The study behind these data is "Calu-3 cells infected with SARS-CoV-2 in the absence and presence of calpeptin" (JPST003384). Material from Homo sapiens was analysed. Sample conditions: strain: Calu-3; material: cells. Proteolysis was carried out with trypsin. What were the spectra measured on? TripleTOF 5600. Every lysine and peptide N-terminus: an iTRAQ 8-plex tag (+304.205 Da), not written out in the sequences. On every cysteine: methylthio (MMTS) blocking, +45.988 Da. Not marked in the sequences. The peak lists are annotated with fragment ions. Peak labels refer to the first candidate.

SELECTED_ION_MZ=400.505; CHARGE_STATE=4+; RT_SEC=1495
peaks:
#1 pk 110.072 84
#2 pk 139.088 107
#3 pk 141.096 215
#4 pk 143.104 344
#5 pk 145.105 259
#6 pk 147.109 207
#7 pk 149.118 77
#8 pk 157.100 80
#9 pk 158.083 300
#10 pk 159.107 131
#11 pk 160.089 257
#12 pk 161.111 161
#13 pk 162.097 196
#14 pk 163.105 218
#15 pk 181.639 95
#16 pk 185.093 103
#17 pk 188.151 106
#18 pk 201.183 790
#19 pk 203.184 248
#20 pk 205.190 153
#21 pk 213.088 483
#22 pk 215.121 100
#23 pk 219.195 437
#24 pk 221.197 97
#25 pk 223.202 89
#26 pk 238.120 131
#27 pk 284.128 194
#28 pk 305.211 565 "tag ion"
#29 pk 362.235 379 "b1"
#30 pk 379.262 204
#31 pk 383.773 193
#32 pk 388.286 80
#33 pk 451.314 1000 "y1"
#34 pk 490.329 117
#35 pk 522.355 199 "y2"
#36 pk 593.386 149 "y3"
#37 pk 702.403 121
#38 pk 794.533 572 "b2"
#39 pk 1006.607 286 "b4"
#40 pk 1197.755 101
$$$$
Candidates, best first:
1. GKPDAAK, 0.99
Modifications: only the fixed ones
Matched intensity: 33%
Bond coverage: 5 of 6
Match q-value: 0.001
Source protein: High mobility group protein B1 (HMGB1, P09429)
Residues: 166-172
Taxon: Homo sapiens
Order not shown by the fragments: P3-D4